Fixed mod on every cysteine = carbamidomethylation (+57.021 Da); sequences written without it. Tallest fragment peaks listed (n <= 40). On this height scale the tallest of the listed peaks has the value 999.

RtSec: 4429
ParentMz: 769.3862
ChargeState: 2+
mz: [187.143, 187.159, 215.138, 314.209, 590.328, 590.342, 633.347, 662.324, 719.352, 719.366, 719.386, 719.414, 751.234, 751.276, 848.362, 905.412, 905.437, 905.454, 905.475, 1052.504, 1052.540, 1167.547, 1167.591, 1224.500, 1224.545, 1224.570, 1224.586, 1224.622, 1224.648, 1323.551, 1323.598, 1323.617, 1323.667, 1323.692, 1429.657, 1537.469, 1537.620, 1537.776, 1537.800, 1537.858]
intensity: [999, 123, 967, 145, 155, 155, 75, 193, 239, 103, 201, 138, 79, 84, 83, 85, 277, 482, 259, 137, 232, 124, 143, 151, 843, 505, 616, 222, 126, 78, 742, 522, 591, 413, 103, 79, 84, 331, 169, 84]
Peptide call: TLVGDFWEAAAMVK [99%]
PTMs: none
Calculated monoisotopic mass: 1536.7647 Da
Share of listed intensity explained: 43%
Backbone bonds with an ion: 7 of 13
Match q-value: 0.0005
Neutral mass: 1536.758 Da
Peak labels: 187.143: a2, 215.138: b2, 1323.617: y12, 1224.570: y11, 905.454: y8, 1537.776: parent, 1052.540: y9, 662.324: y12++, 590.328: y6, 314.209: b3, 1167.547: y10, 719.366: y7

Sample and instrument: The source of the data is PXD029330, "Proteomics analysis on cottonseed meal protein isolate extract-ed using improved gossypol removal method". organism=Gossypium hirsutum. Sample conditions: material: cottonseed meal protein isolate; treatment: gossypol removal (phosphoric acid in ethanol). Digestion of the proteins employed trypsin. Instrument of acquisition: TripleTOF 6600.